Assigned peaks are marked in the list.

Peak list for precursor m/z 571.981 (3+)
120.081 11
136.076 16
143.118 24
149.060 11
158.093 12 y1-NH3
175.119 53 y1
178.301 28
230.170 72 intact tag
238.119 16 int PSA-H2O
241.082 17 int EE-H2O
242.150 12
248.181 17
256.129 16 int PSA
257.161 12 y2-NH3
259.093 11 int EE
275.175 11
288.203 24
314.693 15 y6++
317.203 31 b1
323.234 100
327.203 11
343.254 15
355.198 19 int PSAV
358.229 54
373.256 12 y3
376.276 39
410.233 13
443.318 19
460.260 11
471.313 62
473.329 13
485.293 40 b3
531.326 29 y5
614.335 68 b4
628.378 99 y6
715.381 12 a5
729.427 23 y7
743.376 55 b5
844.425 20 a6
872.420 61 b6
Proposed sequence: [TMT6plex]-SPAEEELTPSAVVR
Posterior probability: 99%
Mods: a TMT 6/10/11-plex tag on the N-terminus
Calculated monoisotopic mass: 1712.9148 Da
Intensity explained: 59%
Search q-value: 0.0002
Protein match: Pleckstrin homology domain-containing family A member 6 (Plekha6, Q7TQG1)
Order not shown by the fragments: P2-A3, S10-A11

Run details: Species: Mus musculus. The proteins had been digested by trypsin. Acquired on Orbitrap Fusion Lumos.